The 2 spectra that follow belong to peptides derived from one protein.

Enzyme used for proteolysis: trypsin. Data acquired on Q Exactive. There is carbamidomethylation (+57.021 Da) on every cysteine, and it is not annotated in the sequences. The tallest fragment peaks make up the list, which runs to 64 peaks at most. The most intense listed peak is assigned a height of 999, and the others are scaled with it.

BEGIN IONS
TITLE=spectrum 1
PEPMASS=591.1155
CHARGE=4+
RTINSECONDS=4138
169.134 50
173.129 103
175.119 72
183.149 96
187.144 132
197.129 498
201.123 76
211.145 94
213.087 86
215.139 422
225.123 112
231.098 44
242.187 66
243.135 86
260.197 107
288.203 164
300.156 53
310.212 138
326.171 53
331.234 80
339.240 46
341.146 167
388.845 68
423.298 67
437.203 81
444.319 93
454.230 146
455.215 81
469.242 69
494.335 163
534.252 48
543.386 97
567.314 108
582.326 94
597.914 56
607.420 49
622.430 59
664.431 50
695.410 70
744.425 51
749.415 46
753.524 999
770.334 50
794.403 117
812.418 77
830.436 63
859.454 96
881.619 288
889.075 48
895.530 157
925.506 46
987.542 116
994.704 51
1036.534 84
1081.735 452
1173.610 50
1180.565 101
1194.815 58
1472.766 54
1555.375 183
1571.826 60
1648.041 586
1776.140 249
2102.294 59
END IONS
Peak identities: y_2 +LK at 260.197 | y_3 +A at 331.234 | y_4 +I at 444.319 | y_5 +V at 543.386 | y_7 +PI at 753.524 | y_8 +K at 881.619 | y_9 +I at 994.704 | y_10 +S at 1081.735 | y_11 +I at 1194.815 | y_11 2+ at 597.914 | y_15 at 1648.041 | y_16 +K at 1776.140 | b_2 +EL at 243.135 | y_2-H2O at 242.187 | y_19-NH3 at 2102.294 | b_2-H2O at 225.123 | b_4-H2O at 455.215 | b_9-H2O at 1036.534 | a_2 at 215.139 | int PI-CO at 183.149 | int PI at 211.145 | int ET-H2O at 213.087 | int ET at 231.098 | int PIV at 310.212 | int IKP at 339.240 | int PQD at 341.146 | int PIVI at 423.298 | int PQDL at 454.230 | int KPQD at 469.242 | int PIVIA at 494.335 | int PQDLI at 567.314 | int PIVIAL at 607.420
Rank 1: ELETIKPQDLISIKPIVIALK
Confidence in the match: 99%
Probable second peptide in the scan: ISVGLEDAKDIIDDLR, 3+, precursor 591.32. Ions: y_1 at 175.119 | b_2 at 201.123 | y_2 at 288.203 | y_6 at 744.425 | y_7 at 859.454 | y_8 at 987.542 | y_10 at 1173.610 | y_13 at 1472.766 | y_14 at 1571.826

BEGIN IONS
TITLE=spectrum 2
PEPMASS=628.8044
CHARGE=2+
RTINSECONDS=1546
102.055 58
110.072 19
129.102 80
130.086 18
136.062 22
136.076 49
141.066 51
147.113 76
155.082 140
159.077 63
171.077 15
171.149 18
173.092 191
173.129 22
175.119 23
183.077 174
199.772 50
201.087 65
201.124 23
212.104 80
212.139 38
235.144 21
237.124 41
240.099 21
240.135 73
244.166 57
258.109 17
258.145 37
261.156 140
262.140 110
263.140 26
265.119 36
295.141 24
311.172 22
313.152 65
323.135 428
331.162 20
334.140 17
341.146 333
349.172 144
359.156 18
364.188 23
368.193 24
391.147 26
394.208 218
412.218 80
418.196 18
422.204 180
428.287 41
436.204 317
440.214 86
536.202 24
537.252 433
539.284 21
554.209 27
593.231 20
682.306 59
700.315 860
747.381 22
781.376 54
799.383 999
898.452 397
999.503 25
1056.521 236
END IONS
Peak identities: y_1 +K at 147.113 | y_2 +D at 262.140 | y_3 +S at 349.172 | y_4 +S at 436.204 | y_5 +T at 537.252 | y_6 +Y at 700.315 | y_7 +V at 799.383 | y_8 +V at 898.452 | y_9 +T at 999.503 | y_10 +G at 1056.521 | b_2 +EA at 201.087 | b_3 +G at 258.109 | b_4 +T at 359.156 | y_1-H2O at 129.102 | y_1-NH3 at 130.086 | y_3-H2O at 331.162 | y_4-H2O at 418.196 | y_6-H2O at 682.306 | y_7-H2O at 781.376 | b_2-H2O at 183.077 | b_3-H2O at 240.099 | b_4-H2O at 341.146 | b_5-H2O at 440.214 | b_6-H2O at 539.284 | a_1 at 102.055 | a_2 at 173.092 | int GT-H2O at 141.066 | int GT at 159.077 | int TV-CO at 173.129 | int TV at 201.124 | int VY-CO at 235.144 | int YT-CO at 237.124 | int GTV-H2O at 240.135 | int GTV at 258.145 | int VY at 263.140 | int YT at 265.119 | int VYT at 364.188 | int TSSD at 391.147 | immonium Y at 136.076
Rank 1: EAGTVVYTSSDK
Confidence in the match: 99%

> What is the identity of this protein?
DNA-directed RNA polymerase subunit beta (rpoB, A0A0B7GX19, Treponema phagedenis).

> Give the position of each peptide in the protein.
ELETIKPQDLISIKPIVIALK (450-470), EAGTVVYTSSDK (687-698).

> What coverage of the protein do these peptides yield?
Coverage 3% (33/1174 residues).